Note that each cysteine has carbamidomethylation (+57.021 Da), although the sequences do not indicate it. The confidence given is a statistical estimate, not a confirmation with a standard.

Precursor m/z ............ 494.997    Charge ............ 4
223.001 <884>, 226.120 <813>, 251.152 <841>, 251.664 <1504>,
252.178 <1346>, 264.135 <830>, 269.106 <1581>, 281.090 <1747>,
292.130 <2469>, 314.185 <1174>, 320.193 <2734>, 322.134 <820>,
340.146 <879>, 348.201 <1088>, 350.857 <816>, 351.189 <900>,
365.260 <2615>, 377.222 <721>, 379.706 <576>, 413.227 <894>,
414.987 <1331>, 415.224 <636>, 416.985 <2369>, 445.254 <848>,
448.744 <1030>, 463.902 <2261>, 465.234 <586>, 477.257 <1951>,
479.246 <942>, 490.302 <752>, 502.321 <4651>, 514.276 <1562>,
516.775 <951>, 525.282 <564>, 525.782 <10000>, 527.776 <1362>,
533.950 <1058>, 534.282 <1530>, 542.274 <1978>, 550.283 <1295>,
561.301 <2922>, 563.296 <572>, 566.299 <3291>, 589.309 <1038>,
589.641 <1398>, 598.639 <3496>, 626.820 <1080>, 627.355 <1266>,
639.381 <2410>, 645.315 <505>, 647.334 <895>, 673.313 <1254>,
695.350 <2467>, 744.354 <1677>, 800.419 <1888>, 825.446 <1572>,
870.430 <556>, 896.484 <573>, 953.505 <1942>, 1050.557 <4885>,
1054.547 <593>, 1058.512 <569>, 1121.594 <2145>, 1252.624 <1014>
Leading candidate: LS[+79.9663]PPLHMAPGAGEHHLAR[+6.0201]
Confidence in the match: 0.99
Intensity explained: 74%
Bond coverage: 13 of 17
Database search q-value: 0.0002
Organism: Homo sapiens
Observed mass: 1975.959 Da
Stretches of unproven order: L1-S2, P4-L5, G12-E13, A17-R18
Assignments:
223.001 <884> (?), 226.120 <813> (internal APG), 251.152 <841> (internal LH), 251.664 <1504> (y4++),
252.178 <1346> (y2), 264.135 <830> (?), 269.106 <1581> (internal HM), 281.090 <1747> (b2),
292.130 <2469> (?), 314.185 <1174> (b6-H3PO4++), 320.193 <2734> (y5++), 322.134 <820> (?),
340.146 <879> (internal HMA), 348.201 <1088> (?), 350.857 <816> (y10+++), 351.189 <900> (y10+++ isotope),
365.260 <2615> (y3), 377.222 <721> (b4-H3PO4), 379.706 <576> (b7-H3PO4++), 413.227 <894> (y7++),
414.987 <1331> (?), 415.224 <636> (b8-H3PO4++), 416.985 <2369> (?), 445.254 <848> (internal PPLH),
448.744 <1030> (y8++), 463.902 <2261> (y13+++), 465.234 <586> (?), 477.257 <1951> (y9++),
479.246 <942> (internal PLHM), 490.302 <752> (b5-H3PO4), 502.321 <4651> (y4), 514.276 <1562> (?),
516.775 <951> (y10-H2O++), 525.282 <564> (?), 525.782 <10000> (y10++), 527.776 <1362> (b11-H3PO4++),
533.950 <1058> (y15+++), 534.282 <1530> (y15+++ isotope), 542.274 <1978> (?), 550.283 <1295> (internal PLHMA),
561.301 <2922> (y11++), 563.296 <572> (?), 566.299 <3291> (y16+++), 589.309 <1038> (?),
589.641 <1398> (?), 598.639 <3496> (?), 626.820 <1080> (y12++), 627.355 <1266> (?),
639.381 <2410> (y5), 645.315 <505> (?), 647.334 <895> (internal PPLHMA), 673.313 <1254> (?),
695.350 <2467> (y13++), 744.354 <1677> (?), 800.419 <1888> (y15++), 825.446 <1572> (y7),
870.430 <556> (?), 896.484 <573> (y8), 953.505 <1942> (y9), 1050.557 <4885> (y10),
1054.547 <593> (b11-H3PO4), 1058.512 <569> (?), 1121.594 <2145> (y11), 1252.624 <1014> (y12)

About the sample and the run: Source species: Homo sapiens. For digestion, trypsin was used. Fragmentation by HCD; spectra measured on Q Exactive HF-X.